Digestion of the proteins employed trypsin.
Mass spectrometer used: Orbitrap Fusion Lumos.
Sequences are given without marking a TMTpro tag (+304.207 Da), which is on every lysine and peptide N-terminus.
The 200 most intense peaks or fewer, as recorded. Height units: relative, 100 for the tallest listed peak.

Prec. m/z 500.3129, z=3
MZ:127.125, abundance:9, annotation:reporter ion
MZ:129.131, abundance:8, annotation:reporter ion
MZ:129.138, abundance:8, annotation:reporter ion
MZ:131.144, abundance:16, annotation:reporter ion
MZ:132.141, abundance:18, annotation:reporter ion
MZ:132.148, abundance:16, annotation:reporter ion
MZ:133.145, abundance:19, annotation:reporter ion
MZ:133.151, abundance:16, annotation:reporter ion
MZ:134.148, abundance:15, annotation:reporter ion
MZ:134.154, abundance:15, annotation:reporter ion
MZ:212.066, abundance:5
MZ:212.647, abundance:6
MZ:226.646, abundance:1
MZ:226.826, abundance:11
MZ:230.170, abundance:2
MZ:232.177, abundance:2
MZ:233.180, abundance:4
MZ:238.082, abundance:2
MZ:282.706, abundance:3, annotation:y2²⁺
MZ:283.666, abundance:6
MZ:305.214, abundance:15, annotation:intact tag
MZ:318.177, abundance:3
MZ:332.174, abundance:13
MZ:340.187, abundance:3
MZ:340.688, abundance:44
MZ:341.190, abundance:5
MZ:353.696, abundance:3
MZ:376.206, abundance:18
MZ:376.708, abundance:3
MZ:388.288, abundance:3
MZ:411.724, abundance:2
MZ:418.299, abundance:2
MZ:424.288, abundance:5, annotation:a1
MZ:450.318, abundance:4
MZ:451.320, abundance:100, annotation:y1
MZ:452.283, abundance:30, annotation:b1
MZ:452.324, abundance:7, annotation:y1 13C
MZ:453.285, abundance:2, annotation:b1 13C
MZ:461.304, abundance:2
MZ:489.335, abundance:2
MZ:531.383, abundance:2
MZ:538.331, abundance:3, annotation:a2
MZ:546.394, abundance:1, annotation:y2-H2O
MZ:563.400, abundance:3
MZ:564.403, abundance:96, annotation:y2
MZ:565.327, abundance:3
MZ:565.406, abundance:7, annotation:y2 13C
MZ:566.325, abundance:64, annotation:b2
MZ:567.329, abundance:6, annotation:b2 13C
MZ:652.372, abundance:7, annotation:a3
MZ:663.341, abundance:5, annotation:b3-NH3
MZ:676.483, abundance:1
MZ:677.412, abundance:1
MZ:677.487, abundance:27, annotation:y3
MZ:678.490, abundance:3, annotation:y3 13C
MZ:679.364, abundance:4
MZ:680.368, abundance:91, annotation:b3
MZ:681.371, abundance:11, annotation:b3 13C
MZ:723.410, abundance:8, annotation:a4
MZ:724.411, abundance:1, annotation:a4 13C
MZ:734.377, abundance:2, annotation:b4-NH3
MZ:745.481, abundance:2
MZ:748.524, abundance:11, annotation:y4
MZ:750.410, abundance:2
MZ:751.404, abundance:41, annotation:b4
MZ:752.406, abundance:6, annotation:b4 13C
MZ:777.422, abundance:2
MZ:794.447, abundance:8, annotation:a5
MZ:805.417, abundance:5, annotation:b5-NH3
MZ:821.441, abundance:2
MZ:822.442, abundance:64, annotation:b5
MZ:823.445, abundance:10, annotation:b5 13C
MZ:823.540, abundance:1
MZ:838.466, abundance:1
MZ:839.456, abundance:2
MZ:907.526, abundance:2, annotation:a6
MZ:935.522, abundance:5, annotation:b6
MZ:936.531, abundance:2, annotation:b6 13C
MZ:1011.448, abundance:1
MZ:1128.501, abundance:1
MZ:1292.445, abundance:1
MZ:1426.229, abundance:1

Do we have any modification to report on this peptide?
Modifications to report: none.

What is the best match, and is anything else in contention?
FNNAAIIK (prob. 0.99)